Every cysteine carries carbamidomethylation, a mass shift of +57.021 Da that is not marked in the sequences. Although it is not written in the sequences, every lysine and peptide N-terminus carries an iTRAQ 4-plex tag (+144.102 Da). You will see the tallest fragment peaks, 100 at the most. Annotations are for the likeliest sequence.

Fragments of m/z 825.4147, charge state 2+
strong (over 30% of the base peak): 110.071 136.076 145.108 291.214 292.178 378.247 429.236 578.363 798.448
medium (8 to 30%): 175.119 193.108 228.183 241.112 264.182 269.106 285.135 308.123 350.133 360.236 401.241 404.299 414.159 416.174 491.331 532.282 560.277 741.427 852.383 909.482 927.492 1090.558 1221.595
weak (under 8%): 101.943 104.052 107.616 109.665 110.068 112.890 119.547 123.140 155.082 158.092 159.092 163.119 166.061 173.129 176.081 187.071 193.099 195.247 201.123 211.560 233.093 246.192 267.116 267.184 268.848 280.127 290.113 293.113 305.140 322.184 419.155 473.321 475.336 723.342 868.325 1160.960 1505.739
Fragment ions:
104.05,immonium M
110.07,immonium H
136.08,immonium Y
145.11,cleaved tag
173.13,int SL-CO
187.07,int EG
201.12,int SL
241.11,int HM-CO
264.18,a1
269.11,int HM
290.11,int GYS-H2O
291.21,y1
292.18,b1
293.11,int YE
308.12,int GYS
350.13,int YEG
360.24,y2-H2O
378.25,y2
401.24,a2
429.24,b2
473.32,y3-H2O
491.33,y3
532.28,a3
560.28,b3
578.36,y4
723.34,b4
741.43,y5
798.45,y6
852.38,b5
909.48,y7-H2O
927.49,y7
1090.56,y8
1221.60,y9
Leading candidate: FHMYEGYSLSK
Reliability: confident
Explained intensity: 76%
Cleavages seen: 10 of 10
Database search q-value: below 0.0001
Measured neutral mass: 1648.815 Da

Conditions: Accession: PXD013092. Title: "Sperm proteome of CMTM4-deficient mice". Sample: Mus musculus. Sample details: material: sperm; itraq mix: Cmtm4 knockout and wild type. Digestion was done with trypsin. Recorded on Q Exactive.